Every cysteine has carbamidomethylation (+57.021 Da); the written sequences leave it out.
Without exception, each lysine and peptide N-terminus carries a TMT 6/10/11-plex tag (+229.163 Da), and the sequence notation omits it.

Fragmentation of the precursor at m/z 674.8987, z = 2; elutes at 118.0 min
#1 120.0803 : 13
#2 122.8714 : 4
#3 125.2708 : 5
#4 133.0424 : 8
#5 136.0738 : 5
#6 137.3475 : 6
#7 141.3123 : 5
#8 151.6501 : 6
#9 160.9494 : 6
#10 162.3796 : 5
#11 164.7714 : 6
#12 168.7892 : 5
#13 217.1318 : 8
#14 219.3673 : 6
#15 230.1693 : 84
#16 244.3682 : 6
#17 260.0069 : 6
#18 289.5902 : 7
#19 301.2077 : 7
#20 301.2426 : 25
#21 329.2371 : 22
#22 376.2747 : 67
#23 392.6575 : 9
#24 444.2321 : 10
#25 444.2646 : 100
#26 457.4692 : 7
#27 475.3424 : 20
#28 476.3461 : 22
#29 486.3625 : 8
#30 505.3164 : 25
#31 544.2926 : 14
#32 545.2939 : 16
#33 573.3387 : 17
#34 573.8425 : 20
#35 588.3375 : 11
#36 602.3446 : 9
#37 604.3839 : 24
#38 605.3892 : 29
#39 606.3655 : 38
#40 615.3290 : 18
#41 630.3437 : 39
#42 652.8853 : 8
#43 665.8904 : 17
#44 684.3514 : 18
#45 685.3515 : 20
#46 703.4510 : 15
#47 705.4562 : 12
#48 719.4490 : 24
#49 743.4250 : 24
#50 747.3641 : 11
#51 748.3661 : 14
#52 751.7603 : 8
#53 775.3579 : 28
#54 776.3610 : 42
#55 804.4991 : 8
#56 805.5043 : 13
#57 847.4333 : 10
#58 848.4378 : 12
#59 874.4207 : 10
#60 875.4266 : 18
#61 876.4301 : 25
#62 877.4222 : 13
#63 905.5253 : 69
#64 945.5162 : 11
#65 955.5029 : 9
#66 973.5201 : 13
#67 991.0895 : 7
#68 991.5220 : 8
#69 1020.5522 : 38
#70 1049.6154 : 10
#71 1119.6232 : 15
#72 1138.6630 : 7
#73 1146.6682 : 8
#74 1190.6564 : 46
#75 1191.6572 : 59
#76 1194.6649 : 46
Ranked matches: {"VDWLTEK": "99%"}
PTMs: only the fixed ones
Formula: C57[13C]8H103N11[15N]2O17
Calculated mass: 1347.7804 Da
Error: +1.8 ppm
Explained intensity: 43%
Bonds covered: 6 of 6
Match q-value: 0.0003
Residues whose order the peaks leave open: none
What each peak is:
376.2747  y1+ +K
505.3164  y2+ +E
606.3655  y3+ +T
719.4490  y4+ +L
905.5253  y5+ +W
1020.5522  y6+ +D
329.2371  b1+ +V
444.2646  b2+ +D
630.3437  b3+ +W
743.4250  b4+ +L
973.5201  b6+ +TE
955.5029  b6-H2O+
301.2426  a1+
602.3446  a3+
945.5162  a6+
665.8904  prec-H2O++
230.1693  intact tag
Likely co-fragmented peptide: AENACVPPFTVEVK/3 at m/z 673.70, with y2+ 475.3424, b3+ 544.2926, y3+ 604.3839, b4+ 615.3290, y4+ 703.4510, b5+ 775.3579, y5+ 804.4991, b6+ 874.4207

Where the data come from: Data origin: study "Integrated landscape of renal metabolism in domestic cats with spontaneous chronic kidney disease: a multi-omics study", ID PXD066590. The sample was taken from Felis catus. Proteolysis was carried out with trypsin. The peptides were measured on Orbitrap Fusion Lumos.